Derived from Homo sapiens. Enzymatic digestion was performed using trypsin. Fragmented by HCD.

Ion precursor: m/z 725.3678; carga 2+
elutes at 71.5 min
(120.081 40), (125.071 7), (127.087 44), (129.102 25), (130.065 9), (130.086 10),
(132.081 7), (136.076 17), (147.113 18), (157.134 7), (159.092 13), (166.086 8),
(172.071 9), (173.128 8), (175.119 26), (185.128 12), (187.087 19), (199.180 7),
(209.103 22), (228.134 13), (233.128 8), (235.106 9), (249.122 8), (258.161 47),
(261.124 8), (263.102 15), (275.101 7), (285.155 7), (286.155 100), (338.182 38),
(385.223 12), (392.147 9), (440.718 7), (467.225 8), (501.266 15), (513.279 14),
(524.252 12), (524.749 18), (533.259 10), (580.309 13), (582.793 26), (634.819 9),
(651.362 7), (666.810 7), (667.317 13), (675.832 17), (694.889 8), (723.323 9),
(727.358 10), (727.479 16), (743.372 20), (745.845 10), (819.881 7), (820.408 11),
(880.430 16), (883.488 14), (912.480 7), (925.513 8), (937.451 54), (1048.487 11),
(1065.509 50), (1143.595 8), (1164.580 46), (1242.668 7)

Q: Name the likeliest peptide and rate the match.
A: VWVQGHYLEYR
Match confidence: 99%

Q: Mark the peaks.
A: 136.076 [Y immonium] | 159.092 [W immonium] | 175.119 [y1+] | 228.134 [int(VQ)] | 258.161 [a2+] | 285.155 [int(VQG)] | 286.155 [b2+] | 338.182 [y2+] | 385.223 [b3+] | 440.718 [y6++] | 467.225 [y3+] | 513.279 [b4+] | 524.252 [y8-H2O++] | 524.749 [y8-NH3++] | 533.259 [y8++] | 580.309 [y4+] | 582.793 [y9++] | 667.317 [y10-NH3++] | 675.832 [y10++] | 743.372 [y5+] | 880.430 [y6+] | 937.451 [y7+] | 1048.487 [y8-NH3+] | 1065.509 [y8+] | 1164.580 [y9+]

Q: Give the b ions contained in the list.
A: b2, b3 and b4.

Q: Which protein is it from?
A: Melanoma-associated antigen C2 (MAGEC2, Q9UBF1), residues 277 to 287.

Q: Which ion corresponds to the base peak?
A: Peak m/z 286.155 -> b2+: the first 2 residues (VW), charge 1+.